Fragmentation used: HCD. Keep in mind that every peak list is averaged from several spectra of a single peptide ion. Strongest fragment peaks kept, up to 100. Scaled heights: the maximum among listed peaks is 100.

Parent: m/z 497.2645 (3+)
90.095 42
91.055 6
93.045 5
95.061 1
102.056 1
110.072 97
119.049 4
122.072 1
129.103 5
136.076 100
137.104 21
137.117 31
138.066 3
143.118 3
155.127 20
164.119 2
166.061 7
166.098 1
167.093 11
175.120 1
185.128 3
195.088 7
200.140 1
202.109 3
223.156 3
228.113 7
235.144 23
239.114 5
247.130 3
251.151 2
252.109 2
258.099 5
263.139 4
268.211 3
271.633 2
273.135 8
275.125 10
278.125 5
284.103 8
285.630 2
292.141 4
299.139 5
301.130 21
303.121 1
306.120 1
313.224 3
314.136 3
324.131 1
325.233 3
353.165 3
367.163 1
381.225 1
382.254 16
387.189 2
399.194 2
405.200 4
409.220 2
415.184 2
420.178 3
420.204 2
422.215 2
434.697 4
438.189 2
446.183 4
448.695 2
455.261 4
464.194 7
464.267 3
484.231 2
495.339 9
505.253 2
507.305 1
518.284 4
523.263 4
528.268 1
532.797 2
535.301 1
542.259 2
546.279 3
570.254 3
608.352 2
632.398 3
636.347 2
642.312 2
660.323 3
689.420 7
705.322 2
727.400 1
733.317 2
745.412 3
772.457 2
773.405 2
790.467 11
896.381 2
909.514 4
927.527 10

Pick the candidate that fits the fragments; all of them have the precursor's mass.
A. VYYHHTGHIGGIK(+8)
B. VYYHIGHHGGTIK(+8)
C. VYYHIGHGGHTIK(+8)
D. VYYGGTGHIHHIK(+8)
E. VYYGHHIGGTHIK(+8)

VYYHHTGHIGGIK(+8), candidate A. Matched fragment ions of the b and y series: 12 for A, 7 for B, 7 for C, 4 for D and 4 for E.

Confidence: 99%
Ion assignments:
ion	m/z
imm. H	110.072
imm. Y	136.076
y1-H2O	137.117
y1	155.127
int. GH-CO	167.093
int. GH	195.088
int. HI-CO	223.156
a2	235.144
int. HT	239.114
int. HH-CO	247.130
int. HI	251.151
b2	263.139
y2	268.211
int. YH-CO	273.135
int. HH	275.125
int. YH	301.130
y3	325.233
y4	382.254
int. TGHI	409.220
int. YHH	438.189
y9-H2O++	455.261
int. YYH	464.194
y9++	464.267
y5	495.339
y10++	532.797
y6	632.398
y7	689.420
y8-H2O	772.457
y8	790.467
y9-H2O	909.514
y9	927.527